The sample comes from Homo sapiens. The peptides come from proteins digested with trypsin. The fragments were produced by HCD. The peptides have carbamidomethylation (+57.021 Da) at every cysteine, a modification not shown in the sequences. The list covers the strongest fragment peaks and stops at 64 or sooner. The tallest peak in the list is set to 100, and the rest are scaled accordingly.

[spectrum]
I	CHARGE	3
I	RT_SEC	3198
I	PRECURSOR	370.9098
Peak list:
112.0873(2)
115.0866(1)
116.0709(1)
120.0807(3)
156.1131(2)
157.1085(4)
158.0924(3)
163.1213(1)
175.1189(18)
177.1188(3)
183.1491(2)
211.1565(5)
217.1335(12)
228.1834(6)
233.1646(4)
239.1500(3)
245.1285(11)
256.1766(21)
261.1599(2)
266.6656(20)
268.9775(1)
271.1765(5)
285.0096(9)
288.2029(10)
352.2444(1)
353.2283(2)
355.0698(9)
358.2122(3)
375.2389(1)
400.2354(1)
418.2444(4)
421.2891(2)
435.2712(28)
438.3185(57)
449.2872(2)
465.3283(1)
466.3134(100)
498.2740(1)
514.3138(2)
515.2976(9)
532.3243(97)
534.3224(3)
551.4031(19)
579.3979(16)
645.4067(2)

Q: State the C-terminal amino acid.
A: That is arginine (R).

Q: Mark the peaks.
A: 466.31 = b4, 532.32 = y4, 438.32 = a4, 435.27 = y3, 256.18 = b2, 266.67 = y4++, 551.40 = a5, 175.12 = y1, 579.40 = b5, 217.13 = PF-CO internal, 245.13 = PF internal, 288.20 = y2, 515.30 = y4-NH3, 228.18 = a2, 271.18 = y2-NH3, 233.16 = FL-CO internal, 418.24 = y3-NH3, 157.11 = y1-H2O, 158.09 = y1-NH3, 239.15 = b2-NH3, 120.08 = b2-NH3++, 358.21 = LPF internal, 177.12 = b3++, 112.09 = imm(R-NH3), 645.41 = y5, 353.23 = b3, 449.29 = b4-NH3, 261.16 = FL internal, 514.31 = y4-H2O

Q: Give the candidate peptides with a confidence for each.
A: {"RVPLLPFLR": "firm"}